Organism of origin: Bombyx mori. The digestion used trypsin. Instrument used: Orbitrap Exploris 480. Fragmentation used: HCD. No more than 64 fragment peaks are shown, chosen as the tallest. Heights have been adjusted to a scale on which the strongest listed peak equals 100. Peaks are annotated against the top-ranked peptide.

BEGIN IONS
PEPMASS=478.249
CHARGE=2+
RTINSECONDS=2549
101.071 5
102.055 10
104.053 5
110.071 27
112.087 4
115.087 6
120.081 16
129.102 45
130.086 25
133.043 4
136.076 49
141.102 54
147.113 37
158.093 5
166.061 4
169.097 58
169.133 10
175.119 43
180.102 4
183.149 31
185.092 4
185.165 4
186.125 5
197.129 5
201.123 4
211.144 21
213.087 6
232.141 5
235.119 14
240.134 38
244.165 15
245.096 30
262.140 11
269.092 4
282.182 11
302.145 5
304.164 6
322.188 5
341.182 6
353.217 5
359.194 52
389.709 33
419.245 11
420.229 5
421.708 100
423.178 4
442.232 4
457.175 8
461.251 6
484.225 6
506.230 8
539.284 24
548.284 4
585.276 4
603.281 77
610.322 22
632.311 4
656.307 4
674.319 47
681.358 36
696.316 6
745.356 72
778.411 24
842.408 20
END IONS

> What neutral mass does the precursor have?
With 1.00728 as the proton mass, (m/z − 1.00728) × 2 = 954.483 Da.

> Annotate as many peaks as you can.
{"147.113": "y1", "262.140": "y2", "359.194": "y3", "506.230": "y4", "603.281": "y5", "302.145": "y5++", "674.319": "y6", "745.356": "y7", "842.408": "y8", "421.708": "y8++", "211.144": "b2", "282.182": "b3", "353.217": "b4", "129.102": "y1-H2O", "130.086": "y1-NH3", "341.182": "y3-H2O", "442.232": "y4-CH4SO", "539.284": "y5-CH4SO", "585.276": "y5-H2O", "610.322": "y6-CH4SO", "656.307": "y6-H2O", "681.358": "y7-CH4SO", "778.411": "y8-CH4SO", "389.709": "y8-CH4SO++", "183.149": "a2", "141.102": "PA-CO internal", "169.097": "PA internal", "185.092": "PD-CO internal", "213.087": "PD internal", "240.134": "PAA internal", "245.096": "PM[Oxidation] internal", "457.175": "PM[Oxidation]PD internal", "484.225": "PAAPM[Oxidation] internal", "104.053": "M immonium"}

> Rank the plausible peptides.
- LPAAPM[Oxidation]PDK: 99%